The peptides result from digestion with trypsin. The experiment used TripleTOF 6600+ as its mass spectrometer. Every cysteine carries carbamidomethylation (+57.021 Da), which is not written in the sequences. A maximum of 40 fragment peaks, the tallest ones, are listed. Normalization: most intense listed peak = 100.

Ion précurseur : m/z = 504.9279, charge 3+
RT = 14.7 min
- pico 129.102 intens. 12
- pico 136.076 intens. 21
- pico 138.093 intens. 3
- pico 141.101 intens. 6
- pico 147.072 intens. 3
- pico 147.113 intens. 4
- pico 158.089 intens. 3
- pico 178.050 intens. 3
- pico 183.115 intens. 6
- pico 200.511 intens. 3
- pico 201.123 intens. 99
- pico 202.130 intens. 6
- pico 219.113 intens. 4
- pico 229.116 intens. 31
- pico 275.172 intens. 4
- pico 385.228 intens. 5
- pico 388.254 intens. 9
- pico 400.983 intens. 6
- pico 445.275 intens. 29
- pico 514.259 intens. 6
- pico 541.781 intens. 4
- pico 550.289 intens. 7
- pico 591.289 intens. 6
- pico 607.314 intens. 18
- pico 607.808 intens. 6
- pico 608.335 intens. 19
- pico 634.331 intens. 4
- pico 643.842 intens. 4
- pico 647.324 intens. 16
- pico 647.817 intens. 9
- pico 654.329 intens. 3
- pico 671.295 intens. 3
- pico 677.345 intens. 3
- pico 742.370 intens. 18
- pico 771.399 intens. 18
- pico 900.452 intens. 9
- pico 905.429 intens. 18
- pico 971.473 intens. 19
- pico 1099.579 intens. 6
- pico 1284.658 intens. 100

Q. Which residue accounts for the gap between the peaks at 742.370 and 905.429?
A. With a residue mass of 163.063, tyrosine (Y) matches the gap of 163.059.

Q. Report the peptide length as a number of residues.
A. 13 residues.

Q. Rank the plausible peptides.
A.
1. DLANKAEYYGIQK (99%)

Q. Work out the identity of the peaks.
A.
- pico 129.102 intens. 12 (y(1)-H2O)
- pico 136.076 intens. 21 (imm(Y))
- pico 138.093 intens. 3 (unknown)
- pico 141.101 intens. 6 (unknown)
- pico 147.072 intens. 3 (unknown)
- pico 147.113 intens. 4 (y(1))
- pico 158.089 intens. 3 (unknown)
- pico 178.050 intens. 3 (unknown)
- pico 183.115 intens. 6 (unknown)
- pico 200.511 intens. 3 (unknown)
- pico 201.123 intens. 99 (a(2))
- pico 202.130 intens. 6 (unknown)
- pico 219.113 intens. 4 (unknown)
- pico 229.116 intens. 31 (b(2))
- pico 275.172 intens. 4 (y(2))
- pico 385.228 intens. 5 (unknown)
- pico 388.254 intens. 9 (y(3))
- pico 400.983 intens. 6 (unknown)
- pico 445.275 intens. 29 (y(4))
- pico 514.259 intens. 6 (unknown)
- pico 541.781 intens. 4 (y(9)-NH3(2+))
- pico 550.289 intens. 7 (y(9)(2+))
- pico 591.289 intens. 6 (unknown)
- pico 607.314 intens. 18 (y(10)(2+))
- pico 607.808 intens. 6 (unknown)
- pico 608.335 intens. 19 (y(5))
- pico 634.331 intens. 4 (y(11)-NH3(2+))
- pico 643.842 intens. 4 (unknown)
- pico 647.324 intens. 16 (unknown)
- pico 647.817 intens. 9 (unknown)
- pico 654.329 intens. 3 (unknown)
- pico 671.295 intens. 3 (unknown)
- pico 677.345 intens. 3 (unknown)
- pico 742.370 intens. 18 (b(7))
- pico 771.399 intens. 18 (y(6))
- pico 900.452 intens. 9 (y(7))
- pico 905.429 intens. 18 (b(8))
- pico 971.473 intens. 19 (y(8))
- pico 1099.579 intens. 6 (y(9))
- pico 1284.658 intens. 100 (y(11))